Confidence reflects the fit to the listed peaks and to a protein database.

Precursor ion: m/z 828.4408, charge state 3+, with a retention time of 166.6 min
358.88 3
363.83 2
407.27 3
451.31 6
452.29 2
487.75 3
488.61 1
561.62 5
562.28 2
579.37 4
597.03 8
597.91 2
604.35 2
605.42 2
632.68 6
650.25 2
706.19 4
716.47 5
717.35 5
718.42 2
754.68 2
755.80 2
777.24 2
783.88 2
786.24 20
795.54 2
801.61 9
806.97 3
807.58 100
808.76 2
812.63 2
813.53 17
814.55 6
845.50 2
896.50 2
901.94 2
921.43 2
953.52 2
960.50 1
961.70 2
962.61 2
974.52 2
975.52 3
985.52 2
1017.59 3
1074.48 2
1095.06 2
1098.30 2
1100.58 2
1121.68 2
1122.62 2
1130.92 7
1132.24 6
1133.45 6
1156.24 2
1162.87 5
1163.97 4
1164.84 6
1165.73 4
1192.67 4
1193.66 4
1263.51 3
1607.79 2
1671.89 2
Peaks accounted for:
451.31  y1
579.37  y2
716.47  y3
358.88  y3++
813.53  y4
407.27  y4++
960.50  y5
604.35  b3
717.35  b4
845.50  b5
974.52  b6
1121.68  b7
1192.67  b8
597.03  b8++
795.54  y4-H2O
452.29  y1 iso1
718.42  b4 iso1
814.55  y4 iso1
1193.66  b8 iso1
Plausible peptides:
1. (+304.21)-GNQLQEFAAM(+15.99)LM(+15.99)PHQK(+304.21) | 90%
Modifications: a TMTpro tag on the N-terminus, oxidation on M10, oxidation on M12 and a TMTpro tag on K16 | Molecular formula: C96[13C]14H177N25[15N]4O31S2 | Bond coverage: 11 of 15 | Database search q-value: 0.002 | From protein: COP9 signalosome complex subunit 4 (COPS4, Q9BT78) | Position in protein: 275-290 | Species: Homo sapiens | Neutral mass: 2482.301 Da

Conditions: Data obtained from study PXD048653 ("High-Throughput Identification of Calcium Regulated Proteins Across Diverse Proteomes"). Sample: Homo sapiens. Conditions of this sample: strain: HEK293T; material: cell lysate, soluble fraction after heating; treatment: thermal gradient 42-62 °C (PISA); fraction: 3. Cleaved with trypsin. The spectra come from Orbitrap Eclipse, and fragmentation was by CID. Fragment m/z values are accurate only to about 0.5.